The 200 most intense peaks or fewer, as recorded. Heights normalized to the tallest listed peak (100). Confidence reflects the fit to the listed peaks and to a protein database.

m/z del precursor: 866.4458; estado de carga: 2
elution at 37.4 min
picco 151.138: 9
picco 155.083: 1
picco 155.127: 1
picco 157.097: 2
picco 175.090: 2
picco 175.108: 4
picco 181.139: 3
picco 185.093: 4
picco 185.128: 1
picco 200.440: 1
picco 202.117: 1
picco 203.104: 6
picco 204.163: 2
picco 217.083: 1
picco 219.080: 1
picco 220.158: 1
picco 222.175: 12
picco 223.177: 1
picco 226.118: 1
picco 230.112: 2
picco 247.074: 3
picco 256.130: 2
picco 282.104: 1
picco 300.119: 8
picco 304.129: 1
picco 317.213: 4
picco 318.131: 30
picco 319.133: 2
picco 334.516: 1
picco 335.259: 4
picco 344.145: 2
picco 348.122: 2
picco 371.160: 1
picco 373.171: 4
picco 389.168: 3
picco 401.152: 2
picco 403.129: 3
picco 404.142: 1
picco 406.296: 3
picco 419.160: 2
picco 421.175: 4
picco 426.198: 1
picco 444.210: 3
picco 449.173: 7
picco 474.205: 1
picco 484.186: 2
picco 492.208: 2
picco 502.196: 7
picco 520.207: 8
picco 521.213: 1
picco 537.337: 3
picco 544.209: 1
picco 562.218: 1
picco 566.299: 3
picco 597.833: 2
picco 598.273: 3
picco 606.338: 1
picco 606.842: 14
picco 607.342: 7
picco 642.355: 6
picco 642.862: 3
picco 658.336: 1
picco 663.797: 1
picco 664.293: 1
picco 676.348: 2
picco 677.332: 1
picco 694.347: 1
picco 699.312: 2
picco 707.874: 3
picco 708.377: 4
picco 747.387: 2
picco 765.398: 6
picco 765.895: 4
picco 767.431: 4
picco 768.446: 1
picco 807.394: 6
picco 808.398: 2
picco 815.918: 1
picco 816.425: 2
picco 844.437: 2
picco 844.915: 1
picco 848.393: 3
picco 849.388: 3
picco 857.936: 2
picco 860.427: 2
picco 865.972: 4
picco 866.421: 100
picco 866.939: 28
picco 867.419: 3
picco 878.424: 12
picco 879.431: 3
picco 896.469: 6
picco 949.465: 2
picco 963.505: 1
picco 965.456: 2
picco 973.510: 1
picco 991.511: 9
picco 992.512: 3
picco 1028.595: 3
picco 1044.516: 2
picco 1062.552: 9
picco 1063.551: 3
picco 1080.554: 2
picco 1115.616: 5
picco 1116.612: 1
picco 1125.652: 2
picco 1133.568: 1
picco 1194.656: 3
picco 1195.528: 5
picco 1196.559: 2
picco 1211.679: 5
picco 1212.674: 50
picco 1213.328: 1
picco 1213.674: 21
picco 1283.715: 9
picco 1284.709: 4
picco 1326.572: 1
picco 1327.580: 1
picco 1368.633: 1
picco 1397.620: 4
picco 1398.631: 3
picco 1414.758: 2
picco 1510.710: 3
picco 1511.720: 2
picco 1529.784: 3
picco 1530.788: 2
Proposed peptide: TTDMAPSK(+4)ETEMALAK(+4) (confidence 0.99)
Share of listed intensity explained: 56%; Source protein: Microtubule-associated protein 4 (MAP4, P27816); Measured neutral mass: 1730.877 Da; Order not fixed by the main ion series: T10-E11
Ion assignments: 151.138 -> y1, 175.108 -> a2, 185.093 -> b2-H2O, 185.128 -> internal AL, 203.104 -> b2, 204.163 -> y2-H2O, 217.083 -> internal TD, 219.080 -> internal DM-CO, 220.158 -> internal SK(+4), 222.175 -> y2, 223.177 -> y2 isotope, 247.074 -> internal DM, 256.130 -> internal APS, 300.119 -> b3-H2O, 317.213 -> internal PSK(+4), 318.131 -> b3, 319.133 -> b3 isotope, 335.259 -> y3, 348.122 -> internal TDM, 406.296 -> y4, 419.160 -> internal TDMA, 421.175 -> a4, 449.173 -> b4, 502.196 -> b5-H2O, 520.207 -> b5, 521.213 -> b5 isotope, 537.337 -> y5, 597.833 -> y11-H2O++, 598.273 -> b11++, 606.842 -> y11++, 607.342 -> y11++ isotope, 642.355 -> y12++, 642.862 -> y12++ isotope, 663.797 -> b12++, 664.293 -> b12++ isotope, 676.348 -> internal PSK(+4)ETE, 699.312 -> b13++, 707.874 -> y13++, 708.377 -> y13++ isotope, 765.398 -> y14++, 765.895 -> y14++ isotope, 767.431 -> y7, 807.394 -> y15-NH3++, 815.918 -> y15++, 816.425 -> y15++ isotope, 857.936 -> p-NH3++, 896.469 -> y8, 965.456 -> b9, 1028.595 -> y9, 1115.616 -> y10, 1116.612 -> y10 isotope, 1194.656 -> y11-H2O, 1195.528 -> b11, 1212.674 -> y11, 1213.674 -> y11 isotope, 1283.715 -> y12, 1284.709 -> y12 isotope, 1326.572 -> b12, 1327.580 -> b12 isotope, 1397.620 -> b13, 1398.631 -> b13 isotope, 1414.758 -> y13, 1510.710 -> b14, 1511.720 -> b14 isotope, 1529.784 -> y14, 1530.788 -> y14 isotope

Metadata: Species: Homo sapiens. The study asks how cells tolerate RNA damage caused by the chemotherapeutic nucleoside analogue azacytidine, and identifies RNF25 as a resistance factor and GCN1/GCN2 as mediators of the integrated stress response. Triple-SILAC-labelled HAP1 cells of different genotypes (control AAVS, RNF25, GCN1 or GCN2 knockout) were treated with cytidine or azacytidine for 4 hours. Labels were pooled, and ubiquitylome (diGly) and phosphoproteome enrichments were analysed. Conditions of this sample: strain: HAP1; material: cells; dose: 5 µM; time: 4 hours; extract: diGly (ubiquitin remnant) peptide enrichment. Digestion: trypsin. Run on Q Exactive Plus, fragmented with HCD.